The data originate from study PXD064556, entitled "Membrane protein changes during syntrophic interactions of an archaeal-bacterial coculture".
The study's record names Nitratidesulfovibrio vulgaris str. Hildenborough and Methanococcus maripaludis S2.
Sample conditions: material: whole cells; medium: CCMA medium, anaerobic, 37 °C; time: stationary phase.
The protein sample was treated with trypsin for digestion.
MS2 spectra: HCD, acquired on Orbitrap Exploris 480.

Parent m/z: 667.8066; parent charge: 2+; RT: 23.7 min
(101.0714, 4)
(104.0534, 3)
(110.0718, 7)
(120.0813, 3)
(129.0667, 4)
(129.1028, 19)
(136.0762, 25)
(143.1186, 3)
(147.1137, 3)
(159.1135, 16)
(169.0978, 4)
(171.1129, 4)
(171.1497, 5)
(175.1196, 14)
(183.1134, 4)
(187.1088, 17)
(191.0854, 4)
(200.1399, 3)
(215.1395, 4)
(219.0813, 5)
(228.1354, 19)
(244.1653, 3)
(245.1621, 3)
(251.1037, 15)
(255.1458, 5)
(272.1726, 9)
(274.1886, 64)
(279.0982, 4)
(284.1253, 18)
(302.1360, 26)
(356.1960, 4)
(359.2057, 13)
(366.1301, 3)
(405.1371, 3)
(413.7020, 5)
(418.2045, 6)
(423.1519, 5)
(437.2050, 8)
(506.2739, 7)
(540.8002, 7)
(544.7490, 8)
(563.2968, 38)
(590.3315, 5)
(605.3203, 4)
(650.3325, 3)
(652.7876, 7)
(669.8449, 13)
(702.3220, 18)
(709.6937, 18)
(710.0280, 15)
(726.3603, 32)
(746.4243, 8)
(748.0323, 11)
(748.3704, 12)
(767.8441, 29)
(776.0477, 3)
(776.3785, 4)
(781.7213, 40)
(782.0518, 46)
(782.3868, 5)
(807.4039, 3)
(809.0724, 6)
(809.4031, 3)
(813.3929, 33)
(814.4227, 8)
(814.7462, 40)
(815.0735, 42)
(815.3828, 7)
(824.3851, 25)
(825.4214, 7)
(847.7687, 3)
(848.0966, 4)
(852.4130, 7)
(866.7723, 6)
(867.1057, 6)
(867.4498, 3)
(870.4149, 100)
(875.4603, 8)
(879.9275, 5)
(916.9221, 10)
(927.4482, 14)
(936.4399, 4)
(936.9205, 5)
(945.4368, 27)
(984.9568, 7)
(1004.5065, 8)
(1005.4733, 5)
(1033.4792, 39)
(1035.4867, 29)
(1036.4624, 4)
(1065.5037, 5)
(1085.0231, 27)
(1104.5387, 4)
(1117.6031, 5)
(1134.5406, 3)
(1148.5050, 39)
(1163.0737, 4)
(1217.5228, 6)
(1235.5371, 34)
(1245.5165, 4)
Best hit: VSDYGSYGFSPR, very high
Formula: C60H83N15O20 | Calculated monoisotopic mass: 1333.5939 Da | Matched intensity: 38% | Backbone bonds with an ion: 11 of 11 | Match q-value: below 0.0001 | From protein: histidine kinase (DVU_0755, Q72E24) | Position in protein: 29-40 | Species: Nitratidesulfovibrio vulgaris | Residues the ladder does not order: none
Peaks accounted for: 120.08: immonium F; 136.08: immonium Y; 159.11: a2+; 169.10: b2-H2O+; 175.12: y1+; 187.11: b2+; 255.15: y2-NH3+; 272.17: y2+; 284.13: b3-H2O+; 302.14: b3+; 359.21: y3+; 366.13: internal-SDY; 423.15: internal-SDYG; 506.27: y4+; 563.30: y5+; 726.36: y6+; 813.39: y7+; 870.41: y8+; 1033.48: y9+; 1148.51: y10+; 1217.52: y11-H2O+; 1235.54: y11+